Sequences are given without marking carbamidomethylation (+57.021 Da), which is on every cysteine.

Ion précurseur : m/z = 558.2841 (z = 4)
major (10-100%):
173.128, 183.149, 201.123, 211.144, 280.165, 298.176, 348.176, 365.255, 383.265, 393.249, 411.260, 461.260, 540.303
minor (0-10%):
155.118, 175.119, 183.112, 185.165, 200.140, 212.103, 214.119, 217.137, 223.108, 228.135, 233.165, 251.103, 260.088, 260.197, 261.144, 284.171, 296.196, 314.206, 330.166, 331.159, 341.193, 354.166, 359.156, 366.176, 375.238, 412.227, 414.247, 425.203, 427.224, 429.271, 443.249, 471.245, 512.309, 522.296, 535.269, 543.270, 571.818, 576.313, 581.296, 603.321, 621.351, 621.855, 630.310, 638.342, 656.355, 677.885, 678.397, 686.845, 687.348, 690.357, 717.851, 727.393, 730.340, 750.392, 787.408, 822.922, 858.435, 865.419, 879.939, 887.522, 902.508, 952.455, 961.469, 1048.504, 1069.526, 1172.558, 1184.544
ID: LSGDVNPLHIDPNMALMAGHK
Conf.: 99%
Not ruled out: n/a
Modified residues: none
Error: +1.7 ppm
Matched intensity: 17%
Bond coverage: 13 of 20
From protein: Peroxisomal multifunctional enzyme type 2 (PSYICH_LOCUS8535, A0A9P0GF57)
Position in protein: 491-511
Species: Psylliodes chrysocephalus
Observed mass: 2229.107 Da
Order not shown by the fragments: L1-S2, G3-V5, P7-L8, H9-I10, P12-N13, H20-K21
Peaks accounted for:
173.13: a2
183.11: b2-H2O
201.12: b2
284.17: y2
341.19: y3
412.23: y4
535.27: y10^2
543.27: y5
581.30: b11^2
656.36: y6
686.85: b13^2
687.35: b13^2 isotope
717.85: y13^2
727.39: y7
822.92: y15^2
858.44: y8
879.94: y16^2
1069.53: y10
1184.54: y11
Probable co-eluting peptide: YSDFEWLR [z=2] - y1 175.12, b2 251.10, y4 603.32, y5 750.39, y6 865.42, y7 952.46

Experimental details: Taxon: Psylliodes chrysocephalus. Sample details: material: whole body, adult females (pool of 4). Cleavage enzyme: trypsin. The measurements used Q Exactive as the mass spectrometer and HCD for fragmentation.